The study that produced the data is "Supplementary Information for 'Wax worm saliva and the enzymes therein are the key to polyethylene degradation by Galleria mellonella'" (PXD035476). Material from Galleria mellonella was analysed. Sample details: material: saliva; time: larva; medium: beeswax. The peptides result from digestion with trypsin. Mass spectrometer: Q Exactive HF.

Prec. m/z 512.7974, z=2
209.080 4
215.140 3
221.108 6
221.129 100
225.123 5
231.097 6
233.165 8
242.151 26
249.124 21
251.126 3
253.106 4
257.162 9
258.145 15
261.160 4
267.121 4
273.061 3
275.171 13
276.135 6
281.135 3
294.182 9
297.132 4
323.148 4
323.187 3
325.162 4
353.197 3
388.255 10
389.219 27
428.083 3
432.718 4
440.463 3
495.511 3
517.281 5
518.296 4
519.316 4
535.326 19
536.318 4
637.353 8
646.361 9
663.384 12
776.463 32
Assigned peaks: 275.171 = y2 +QK | 388.255 = y3 +L | 535.326 = y4 +F | 663.384 = y5 +Q | 776.463 = y6 +L | 249.124 = b2 +TF | 257.162 = y2-H2O | 258.145 = y2-NH3 | 518.296 = y4-NH3 | 646.361 = y5-NH3 | 221.129 = a2 | 233.165 = int(FL-CO) | 242.151 = int(LQ) | 261.160 = int(FL) | 276.135 = int(QF) | 389.219 = int(FLQ) | 517.281 = int(QFLQ)
Rank 1: TFLQFLQK (firm, 99%)
Modifications: none; Chemical formula: C50H77N11O12; Cleavages seen: 5 of 7; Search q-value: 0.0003; Protein: Arylphorin-like (LOC113516215, A0ABM3N0F0); Taxon: Galleria mellonella; Precursor neutral mass: 1023.580 Da; Residues whose order the peaks leave open: T1-F2, Q7-K8